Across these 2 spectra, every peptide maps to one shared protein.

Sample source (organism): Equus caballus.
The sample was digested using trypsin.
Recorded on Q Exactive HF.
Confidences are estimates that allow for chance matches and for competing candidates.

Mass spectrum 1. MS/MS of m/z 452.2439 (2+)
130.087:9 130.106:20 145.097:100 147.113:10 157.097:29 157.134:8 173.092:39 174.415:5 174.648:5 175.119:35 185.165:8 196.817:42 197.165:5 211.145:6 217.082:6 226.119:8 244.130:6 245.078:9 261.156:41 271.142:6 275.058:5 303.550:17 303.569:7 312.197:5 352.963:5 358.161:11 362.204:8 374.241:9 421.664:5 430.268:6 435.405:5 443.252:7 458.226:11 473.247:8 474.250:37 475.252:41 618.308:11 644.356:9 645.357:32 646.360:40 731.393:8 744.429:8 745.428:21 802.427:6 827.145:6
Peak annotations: 130.087 y1-NH3 | 145.097 a2 | 147.113 y1 | 173.092 b2 | 244.130 y2-NH3 | 261.156 y2 | 358.161 internal LDQ[+0.9840] | 374.241 y3 | 618.308 y5 | 731.393 y6 | 802.427 y7
Top hit: TALDQ[+0.9840]INK 0.95

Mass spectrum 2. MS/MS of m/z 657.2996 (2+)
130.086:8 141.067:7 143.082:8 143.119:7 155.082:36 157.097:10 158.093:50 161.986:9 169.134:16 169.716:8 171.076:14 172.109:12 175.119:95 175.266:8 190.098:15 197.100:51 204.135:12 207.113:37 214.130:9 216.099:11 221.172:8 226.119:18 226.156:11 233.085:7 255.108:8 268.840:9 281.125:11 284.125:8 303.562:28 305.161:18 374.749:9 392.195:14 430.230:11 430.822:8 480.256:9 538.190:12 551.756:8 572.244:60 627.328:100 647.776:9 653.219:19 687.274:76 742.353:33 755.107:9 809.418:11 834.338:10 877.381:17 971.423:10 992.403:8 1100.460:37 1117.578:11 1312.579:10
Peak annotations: 158.093 y1-NH3 | 175.119 y1 | 214.130 b1 | 305.161 y2-NH3 | 392.195 y3-NH3 | 480.256 y4 | 572.244 b4 | 627.328 y5 | 687.274 b5 | 742.353 y6 | 834.338 b6 | 971.423 y8 | 992.403 b8 | 1100.460 y9
Top hit: [+57.0215]-RENDDFASFR 0.90

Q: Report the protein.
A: Histidine-rich glycoprotein (hrg, A0A915VF08).

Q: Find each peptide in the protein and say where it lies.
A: TALDQINK (36-43), RENDDFASFR (170-179).

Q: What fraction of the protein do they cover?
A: Coverage by residue: 18 of 509 (4%).